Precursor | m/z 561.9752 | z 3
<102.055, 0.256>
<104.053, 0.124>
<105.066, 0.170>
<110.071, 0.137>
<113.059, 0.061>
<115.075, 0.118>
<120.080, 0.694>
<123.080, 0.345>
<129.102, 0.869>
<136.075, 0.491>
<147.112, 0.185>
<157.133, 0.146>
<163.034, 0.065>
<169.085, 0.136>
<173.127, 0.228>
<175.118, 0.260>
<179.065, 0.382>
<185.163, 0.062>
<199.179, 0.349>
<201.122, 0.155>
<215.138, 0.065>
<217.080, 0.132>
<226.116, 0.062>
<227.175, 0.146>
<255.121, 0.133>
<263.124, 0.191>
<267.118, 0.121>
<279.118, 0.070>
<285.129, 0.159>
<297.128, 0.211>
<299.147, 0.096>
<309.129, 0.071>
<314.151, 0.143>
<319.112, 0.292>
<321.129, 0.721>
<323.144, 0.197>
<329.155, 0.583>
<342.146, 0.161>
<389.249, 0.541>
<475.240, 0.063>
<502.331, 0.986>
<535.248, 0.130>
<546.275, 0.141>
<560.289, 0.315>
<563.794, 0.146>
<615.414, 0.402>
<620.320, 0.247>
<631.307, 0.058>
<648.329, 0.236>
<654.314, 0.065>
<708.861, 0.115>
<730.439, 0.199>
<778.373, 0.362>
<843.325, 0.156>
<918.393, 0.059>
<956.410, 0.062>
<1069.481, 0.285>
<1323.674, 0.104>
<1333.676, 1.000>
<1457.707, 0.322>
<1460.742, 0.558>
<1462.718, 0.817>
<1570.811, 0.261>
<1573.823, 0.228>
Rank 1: ILK[Crotonyl]C[Carbamidomethyl]AGNEDIITLR
Match confidence: 0.85
Alternative assignments: -
Modifications: crotonylation on K3 and carbamidomethylation on C4; Calculated mass: 1682.9025 Da; Mass error: +0.7 ppm; Bonds covered: 8 of 13; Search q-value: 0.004; Precursor neutral mass: 1682.904 Da; Stretches of unproven order: C4-E8, T12-L13
Fragment ions: [(102.06, "immonium E"), (175.12, "y(1)"), (199.18, "a(2)"), (227.18, "b(2)"), (389.25, "y(3)"), (502.33, "y(4)"), (535.25, "b(9)^2"), (615.41, "y(5)"), (631.31, "y(11)^2"), (648.33, "b(11)^2"), (730.44, "y(6)"), (1069.48, "b(9)"), (1457.71, "y(12)"), (1570.81, "y(13)")]

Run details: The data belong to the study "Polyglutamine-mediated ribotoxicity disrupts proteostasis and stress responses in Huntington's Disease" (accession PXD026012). The study's record names Homo sapiens and Mus musculus. Digestion was done with trypsin. Processing: isotope clusters collapsed and converted to charge 1; other peaks left as measured.